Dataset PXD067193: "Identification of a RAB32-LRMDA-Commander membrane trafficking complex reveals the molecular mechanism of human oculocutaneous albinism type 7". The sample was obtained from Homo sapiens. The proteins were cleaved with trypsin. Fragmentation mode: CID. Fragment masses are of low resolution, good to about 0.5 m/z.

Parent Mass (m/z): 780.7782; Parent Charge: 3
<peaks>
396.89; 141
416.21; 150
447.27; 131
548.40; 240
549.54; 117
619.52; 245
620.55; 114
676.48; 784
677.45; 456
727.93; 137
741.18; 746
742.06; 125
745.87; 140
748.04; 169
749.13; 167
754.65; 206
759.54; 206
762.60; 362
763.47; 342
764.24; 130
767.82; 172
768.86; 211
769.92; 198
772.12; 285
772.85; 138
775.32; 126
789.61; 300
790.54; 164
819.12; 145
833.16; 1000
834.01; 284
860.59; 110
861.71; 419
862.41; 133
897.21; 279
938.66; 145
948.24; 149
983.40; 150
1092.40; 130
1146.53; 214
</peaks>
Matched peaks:
- 447.27: y2 +AK[+229.1629]
- 548.40: y3 +T
- 619.52: y4 +A
- 676.48: y5 +G
- 789.61: y6 +L
- 860.59: y7 +A
- 396.89: b5++
- 741.18: b11++
- 833.16: b13++ +AL
- 861.71: b14++ +G
- 897.21: b15++ +A
- 983.40: b17++ +TA
- 938.66: b16-H2O++
- 549.54: y3 isotope
- 620.55: y4 isotope
- 790.54: y6 isotope
Assignment: [+229.1629]-RPHGDIYGINQALGATAK[+229.1629]
Conf.: firm, 99%
Modifications: a TMT 6/10/11-plex tag on the N-terminus and a TMT 6/10/11-plex tag on K18 | Molecular formula: C98[13C]8H172N28[15N]2O29 | Monoisotopic mass: 2339.3116 Da | Explained intensity: 52% | Bond coverage: 8 of 17 | Protein match: Diacylglycerol kinase alpha (DGKA, P23743) | Taxon: Homo sapiens | Neutral mass: 2339.313 Da